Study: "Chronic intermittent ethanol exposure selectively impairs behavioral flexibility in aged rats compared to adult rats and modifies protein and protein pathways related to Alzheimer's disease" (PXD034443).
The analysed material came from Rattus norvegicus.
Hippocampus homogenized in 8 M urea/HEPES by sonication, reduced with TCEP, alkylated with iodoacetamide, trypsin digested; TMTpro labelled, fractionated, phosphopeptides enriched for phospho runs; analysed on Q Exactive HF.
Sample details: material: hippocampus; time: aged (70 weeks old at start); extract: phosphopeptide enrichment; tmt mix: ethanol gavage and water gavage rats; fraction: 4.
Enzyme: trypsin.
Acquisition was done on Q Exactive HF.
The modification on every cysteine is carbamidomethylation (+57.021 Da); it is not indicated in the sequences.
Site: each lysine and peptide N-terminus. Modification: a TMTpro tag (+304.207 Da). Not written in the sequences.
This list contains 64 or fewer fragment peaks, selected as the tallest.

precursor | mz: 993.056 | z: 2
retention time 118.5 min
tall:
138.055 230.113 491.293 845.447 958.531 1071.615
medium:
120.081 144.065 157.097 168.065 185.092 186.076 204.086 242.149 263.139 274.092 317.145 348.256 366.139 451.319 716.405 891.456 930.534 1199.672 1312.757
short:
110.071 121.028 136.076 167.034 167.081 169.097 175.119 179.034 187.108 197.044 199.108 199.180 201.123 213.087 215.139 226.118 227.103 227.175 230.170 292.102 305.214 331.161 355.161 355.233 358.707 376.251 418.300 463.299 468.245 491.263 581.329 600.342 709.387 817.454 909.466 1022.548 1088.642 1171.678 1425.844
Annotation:
* 230.113 = y2
* 317.145 = y3
* 491.293 = b1
* 716.405 = b3
* 845.447 = b4
* 958.531 = b5
* 1071.615 = b6
* 1199.672 = b7
* 1312.757 = b8
* 1425.844 = b9
* 213.087 = y2-NH3
* 463.299 = a1
* 817.454 = a4
* 930.534 = a5
* 1171.678 = a7
* 157.097 = internal SP-CO
* 167.081 = internal SP-H2O
* 169.097 = internal SV-H2O
* 185.092 = internal SP
* 187.108 = internal SV
* 199.180 = internal LL-CO
* 226.118 = internal PQ
* 227.175 = internal LL
* 242.149 = internal LQ
* 331.161 = internal GSVS
* 355.161 = internal PQE
* 355.233 = internal LLQ
* 468.245 = internal PQEL
* 581.329 = internal PQELL
* 709.387 = internal PQELLQ
* 305.214 = whole tag
Potential peptides:
- WPQELLQLLGSVSPN [99%]
Elemental formula: C85[13C]7H146N20[15N]2O26; Backbone bonds with an ion: 10 of 14; Precursor neutral mass: 1984.097 Da; Cleavage: one end was not made by the enzyme; Order taken from the database: P2-Q3, G10-V12, P14-N15